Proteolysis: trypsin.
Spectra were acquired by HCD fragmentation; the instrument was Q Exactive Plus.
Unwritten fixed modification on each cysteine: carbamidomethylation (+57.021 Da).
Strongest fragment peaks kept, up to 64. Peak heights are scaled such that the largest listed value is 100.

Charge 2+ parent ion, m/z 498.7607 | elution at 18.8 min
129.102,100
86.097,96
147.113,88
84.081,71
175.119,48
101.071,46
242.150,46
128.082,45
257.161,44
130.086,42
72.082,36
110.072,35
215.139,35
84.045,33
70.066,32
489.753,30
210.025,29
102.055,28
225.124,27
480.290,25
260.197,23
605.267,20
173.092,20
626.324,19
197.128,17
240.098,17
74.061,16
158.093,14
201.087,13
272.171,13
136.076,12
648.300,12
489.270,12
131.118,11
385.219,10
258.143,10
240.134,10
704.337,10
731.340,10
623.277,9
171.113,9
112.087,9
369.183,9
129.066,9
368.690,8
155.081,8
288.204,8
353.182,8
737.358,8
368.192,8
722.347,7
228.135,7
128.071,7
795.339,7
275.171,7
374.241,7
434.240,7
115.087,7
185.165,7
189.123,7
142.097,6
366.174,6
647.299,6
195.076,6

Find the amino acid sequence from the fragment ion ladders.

The precursor ion (m/z 498.7607, charge 2+) has a neutral mass of 995.507 Da.

y ions read from the C-terminal end; the starting point is water plus a proton (19.018):
y1 147.113: +128.095 = K
y2 275.171: +128.058 = Q
y3 374.241: +99.070 = V
y4 489.270: +115.029 = D
y5 626.324: +137.054 = H
From the end of the y ladder to the whole peptide (MH+): 370.19 = a stretch of undetermined residues

b fragments, read from the N-terminus, starting with one proton (1.007):
b 623.277: +622.270 = a stretch of undetermined residues
b 722.347: +99.070 = V
How far from the last b ion to MH+ minus water? 256.16 = a gap that could be K + Q

Putting the steps together: <370.19>HDVQK. This is not a full sequence.

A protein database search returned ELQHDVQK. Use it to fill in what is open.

370.19 Da is ELQ, whose residues add up to 370.185.
Peptide mass: 995.504 Da (calculated).

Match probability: 0.99
Ion assignments: 147.113 -> y1, 275.171 -> y2, 374.241 -> y3, 489.270 -> y4, 626.324 -> y5, 434.240 -> y7²⁺, 623.277 -> b5, 722.347 -> b6, 129.102 -> y1-H2O, 130.086 -> y1-NH3, 257.161 -> y2-H2O, 258.143 -> y2-NH3, 737.358 -> y6-NH3, 368.690 -> y6-H2O²⁺, 369.183 -> y6-NH3²⁺, 225.124 -> b2-H2O, 353.182 -> b3-H2O, 605.267 -> b5-H2O, 704.337 -> b6-H2O, 102.055 -> a1, 215.139 -> a2, 489.753 -> p-H2O²⁺, 228.135 -> internal VQ, 242.150 -> internal LQ, 72.082 -> immonium V, 84.045 -> immonium E-H2O, 84.081 -> immonium K-NH3, 86.097 -> immonium L/I, 101.071 -> immonium Q, 110.072 -> immonium H